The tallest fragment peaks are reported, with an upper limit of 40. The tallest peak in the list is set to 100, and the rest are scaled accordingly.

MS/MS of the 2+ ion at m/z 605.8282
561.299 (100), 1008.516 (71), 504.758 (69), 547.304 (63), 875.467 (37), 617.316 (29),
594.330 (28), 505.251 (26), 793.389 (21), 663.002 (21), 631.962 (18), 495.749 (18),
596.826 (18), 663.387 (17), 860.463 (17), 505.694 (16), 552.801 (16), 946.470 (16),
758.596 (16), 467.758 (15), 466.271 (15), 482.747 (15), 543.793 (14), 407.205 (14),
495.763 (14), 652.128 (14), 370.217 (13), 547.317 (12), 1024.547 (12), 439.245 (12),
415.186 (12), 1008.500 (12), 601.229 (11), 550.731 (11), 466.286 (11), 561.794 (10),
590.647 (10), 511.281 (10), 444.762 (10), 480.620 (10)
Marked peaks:
y6: 617.32
b4: 466.27
b6 +GA: 594.33
b10: 1008.52
b10++: 504.76
b11++ +L: 561.30
b9-H2O: 875.47
b10-H2O++: 495.75
parent-H2O++: 596.83
Candidates:
1) SKHLGAPTTDLA | fairly high, 90%
Modified residues: none | Calculated mass: 1209.6354 Da | Precursor error: +5.4 ppm | Matched intensity: 44% | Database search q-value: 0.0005 | Protein: Signal-induced proliferation-associated protein 1 (Sipa1, P46062) | Taxon: Mus musculus | Stretches of unproven order: S1-L4, G5-A6, P7-D10

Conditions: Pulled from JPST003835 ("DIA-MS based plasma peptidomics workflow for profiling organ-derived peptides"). This one is from Mus musculus. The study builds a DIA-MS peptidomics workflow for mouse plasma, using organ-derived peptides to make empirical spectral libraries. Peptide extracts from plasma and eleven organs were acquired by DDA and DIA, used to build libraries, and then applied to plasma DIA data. Sample conditions: material: liver; extract: endogenous peptide extract. These peptides were analyzed without prior protease digestion. Spectra were acquired on timsTOF HT.